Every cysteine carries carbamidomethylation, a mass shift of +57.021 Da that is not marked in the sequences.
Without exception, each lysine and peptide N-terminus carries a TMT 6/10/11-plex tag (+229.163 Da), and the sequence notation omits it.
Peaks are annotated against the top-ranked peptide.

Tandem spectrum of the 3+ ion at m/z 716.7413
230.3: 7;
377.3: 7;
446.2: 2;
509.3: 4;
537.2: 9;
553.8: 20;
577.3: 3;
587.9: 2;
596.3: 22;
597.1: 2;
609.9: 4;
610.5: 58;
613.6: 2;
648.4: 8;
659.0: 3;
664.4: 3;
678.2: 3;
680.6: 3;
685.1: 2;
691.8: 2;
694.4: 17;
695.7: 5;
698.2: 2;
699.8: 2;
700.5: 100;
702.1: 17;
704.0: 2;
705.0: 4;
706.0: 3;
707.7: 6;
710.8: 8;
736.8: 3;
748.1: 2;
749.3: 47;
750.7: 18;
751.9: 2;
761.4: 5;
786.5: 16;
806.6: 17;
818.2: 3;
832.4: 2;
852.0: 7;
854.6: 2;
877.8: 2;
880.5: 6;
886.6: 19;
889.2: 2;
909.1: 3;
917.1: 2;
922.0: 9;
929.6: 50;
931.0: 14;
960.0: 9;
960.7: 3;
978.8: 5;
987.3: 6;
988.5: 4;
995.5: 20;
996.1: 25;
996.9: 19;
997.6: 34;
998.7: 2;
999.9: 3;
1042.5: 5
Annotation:
mz,ion
446.2,y4
577.3,y5 +M
648.4,y6 +A
761.4,y7 +I
832.4,y8 +A
929.6,y9 +P
1042.5,y10 +L
700.5,y11^2 +K
806.6,y13^2 +PD
886.6,y14^2 +C
377.3,b1 +F
537.2,b2 +C
749.3,b4 +PD
553.8,b5^2 +K
610.5,b6^2 +L
659.0,b7^2 +P
694.4,b8^2 +A
750.7,b9^2 +I
786.5,b10^2 +A
852.0,b11^2 +M
880.5,b12^2 +G
931.0,b13^2 +T
922.0,b13-18^2
509.3,a2
ID: FCPDKLPAIAMGTLR
P(correct): 99%
Other possibilities: -
Molecular formula: C91[13C]8H164N22[15N]2O24S2
Calculated monoisotopic mass: 2147.2001 Da
Mass error: +0.9 ppm
Cleavages seen: 12 of 14
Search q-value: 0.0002
Protein's organism: Paratrimastix pyriformis
Residues whose order the peaks leave open: P3-D4, L14-R15

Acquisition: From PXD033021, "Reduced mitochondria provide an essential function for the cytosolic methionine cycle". The sample is from Paratrimastix pyriformis. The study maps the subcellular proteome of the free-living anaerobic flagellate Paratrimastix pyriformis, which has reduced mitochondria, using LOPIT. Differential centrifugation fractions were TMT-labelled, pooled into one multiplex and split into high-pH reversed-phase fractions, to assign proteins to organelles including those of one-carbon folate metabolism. Sample details: material: cells; tmt channels: differential centrifugation subcellular fractions (LOPIT). Digest: trypsin. Acquisition: CID on Orbitrap Fusion. Fragment m/z values are accurate only to about 0.5.